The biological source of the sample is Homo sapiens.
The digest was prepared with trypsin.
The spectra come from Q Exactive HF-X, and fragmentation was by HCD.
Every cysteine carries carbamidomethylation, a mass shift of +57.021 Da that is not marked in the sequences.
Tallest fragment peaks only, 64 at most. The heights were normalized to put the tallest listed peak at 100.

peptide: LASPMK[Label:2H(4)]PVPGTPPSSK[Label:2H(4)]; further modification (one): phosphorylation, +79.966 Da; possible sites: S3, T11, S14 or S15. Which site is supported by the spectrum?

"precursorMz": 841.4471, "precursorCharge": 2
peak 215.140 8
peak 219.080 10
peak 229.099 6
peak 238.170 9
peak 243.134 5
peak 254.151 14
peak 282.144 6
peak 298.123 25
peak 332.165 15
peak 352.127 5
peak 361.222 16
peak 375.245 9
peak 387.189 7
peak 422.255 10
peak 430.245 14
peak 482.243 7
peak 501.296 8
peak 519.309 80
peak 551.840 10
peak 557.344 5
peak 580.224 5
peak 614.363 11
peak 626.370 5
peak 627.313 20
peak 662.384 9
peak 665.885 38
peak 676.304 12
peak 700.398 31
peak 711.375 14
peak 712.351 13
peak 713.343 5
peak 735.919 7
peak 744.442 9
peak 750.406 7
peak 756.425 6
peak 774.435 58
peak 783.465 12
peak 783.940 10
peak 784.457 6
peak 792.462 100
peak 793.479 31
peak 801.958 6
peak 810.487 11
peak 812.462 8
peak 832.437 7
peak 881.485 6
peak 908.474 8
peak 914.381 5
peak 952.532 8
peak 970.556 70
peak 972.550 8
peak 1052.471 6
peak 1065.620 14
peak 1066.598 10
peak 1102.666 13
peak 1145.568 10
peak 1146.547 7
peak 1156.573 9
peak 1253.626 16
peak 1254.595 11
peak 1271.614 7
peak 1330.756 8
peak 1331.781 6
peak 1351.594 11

Site assignment: S3 (LAS[Phospho]PMK[Label:2H(4)]PVPGTPPSSK[Label:2H(4)]). y(13)(2+) at 665.885, y(8) at 774.435 and y(10) at 970.556 can be explained by S3 but not by T11. Supporting ion data: y(5) at 519.309, y(8) at 774.435 and y(10) at 970.556. Fit: S3, not S14. S3, not S15, is consistent with y(5) at 519.309, y(8) at 774.435 and y(10) at 970.556.

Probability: 99%
Peak assignments: 238.170 -> y(2) | 422.255 -> y(4) | 519.309 -> y(5) | 774.435 -> y(8) | 970.556 -> y(10) | 1102.666 -> y(11) | 551.840 -> y(11)(2+) | 1330.756 -> y(13) | 665.885 -> y(13)(2+) | 352.127 -> b(3) | 580.224 -> b(5) | 712.351 -> b(6) | 908.474 -> b(8) | 501.296 -> y(5)-H2O | 756.425 -> y(8)-H2O | 952.532 -> y(10)-H2O | 700.398 -> y(14)-H3PO4(2+) | 735.919 -> y(15)-H3PO4(2+) | 254.151 -> b(3)-H3PO4 | 482.243 -> b(5)-H3PO4 | 614.363 -> b(6)-H3PO4 | 810.487 -> b(8)-H3PO4 | 1065.620 -> b(11)-H3PO4 | 1145.568 -> b(11)-H2O | 1146.547 -> b(11)-NH3 | 792.462 -> prec-H3PO4(2+) | 832.437 -> prec-H2O(2+) | 229.099 -> int. PM | 282.144 -> int. PPS | 361.222 -> int. PMK[Label:2H(4)] | 557.344 -> int. PMK[Label:2H(4)]PV